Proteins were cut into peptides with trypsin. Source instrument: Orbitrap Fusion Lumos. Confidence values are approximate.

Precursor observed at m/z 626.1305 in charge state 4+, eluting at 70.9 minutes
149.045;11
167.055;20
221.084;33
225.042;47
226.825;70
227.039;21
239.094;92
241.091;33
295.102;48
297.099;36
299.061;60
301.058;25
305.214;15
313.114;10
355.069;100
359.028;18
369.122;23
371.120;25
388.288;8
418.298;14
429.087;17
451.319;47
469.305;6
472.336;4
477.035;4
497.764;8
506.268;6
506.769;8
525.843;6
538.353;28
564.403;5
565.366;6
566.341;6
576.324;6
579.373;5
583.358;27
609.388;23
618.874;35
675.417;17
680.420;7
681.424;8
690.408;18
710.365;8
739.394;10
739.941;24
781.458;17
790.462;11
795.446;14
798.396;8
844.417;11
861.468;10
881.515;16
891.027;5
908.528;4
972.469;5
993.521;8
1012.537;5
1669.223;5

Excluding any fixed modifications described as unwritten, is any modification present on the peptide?
Yes. The peptide carries the following: a TMTpro tag on the N-terminus, a TMTpro tag on K3, deamidation on N5 and a TMTpro tag on K15.

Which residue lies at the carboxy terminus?
That is lysine (K).

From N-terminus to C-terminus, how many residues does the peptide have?
15 residues.

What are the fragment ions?
305.21: tag ion, 451.32: y1, 469.31: b3^2, 525.84: b4^2, 538.35: y2, 583.36: b5^2, 609.39: y3, 618.87: b6^2, 675.42: b7^2, 739.94: b8^2, 781.46: b9-H2O^2, 790.46: b9^2, 881.52: b11-H2O^2

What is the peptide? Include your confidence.
[TMTpro]-AEK[TMTpro]IN[Deamidated]ALETVTIASK[TMTpro]
Est. probability: 98%

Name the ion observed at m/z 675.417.
The signal at m/z 675.417 corresponds to b7^2, namely the first 7 residues (AEKINAL), charge 2+.

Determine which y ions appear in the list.
y1, y2 and y3.

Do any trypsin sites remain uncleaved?
Missed cleavage count: 1; located after K3.

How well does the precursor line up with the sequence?
By calculation the m/z is 626.1306, which means an error of -0.2 ppm.